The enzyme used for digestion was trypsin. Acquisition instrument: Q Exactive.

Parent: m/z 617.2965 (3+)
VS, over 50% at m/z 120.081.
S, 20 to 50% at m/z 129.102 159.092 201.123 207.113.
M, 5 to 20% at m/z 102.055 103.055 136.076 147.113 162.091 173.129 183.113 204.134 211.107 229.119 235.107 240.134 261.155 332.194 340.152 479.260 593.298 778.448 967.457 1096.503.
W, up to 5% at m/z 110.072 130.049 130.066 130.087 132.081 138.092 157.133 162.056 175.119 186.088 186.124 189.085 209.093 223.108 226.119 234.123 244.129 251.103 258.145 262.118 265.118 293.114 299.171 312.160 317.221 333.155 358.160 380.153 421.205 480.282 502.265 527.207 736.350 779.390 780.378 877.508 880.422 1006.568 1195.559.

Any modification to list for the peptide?
No, nothing to report.

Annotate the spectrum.
| m/z | ion |
|---|---|
| 147.113 | y1+ |
| 261.155 | y2+ |
| 332.194 | y3+ |
| 479.260 | y4+ |
| 240.134 | y4++ |
| 593.298 | y5+ |
| 779.390 | y6+ |
| 880.422 | y7+ |
| 967.457 | y8+ |
| 1096.503 | y9+ |
| 1195.559 | y10+ |
| 235.107 | b2+ |
| 527.207 | b4+ |
| 129.102 | y1-H2O+ |
| 130.087 | y1-NH3+ |
| 244.129 | y2-NH3+ |
| 207.113 | a2+ |
| 186.088 | int. AN |
| 189.085 | int. ST |
| 201.123 | int. VE-CO |
| 211.107 | int. VE-H2O |
| 223.108 | int. SY-CO |
| 229.119 | int. VE |
| 234.123 | int. NF-CO |
| 251.103 | int. SY |
| 258.145 | int. EK |
| 262.118 | int. NF |
| 265.118 | int. YE-CO |
| 293.114 | int. YE |
| 333.155 | int. NFA |
| 421.205 | int. YEK |
| 102.055 | immonium E |
| 120.081 | immonium F |
| 136.076 | immonium Y |
| 159.092 | immonium W |

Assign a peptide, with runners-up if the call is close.
FSYEKVESTWNFANK
Match confidence: 99%

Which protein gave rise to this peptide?
Valine--tRNA ligase (valS, Q05873), residues 564 to 578.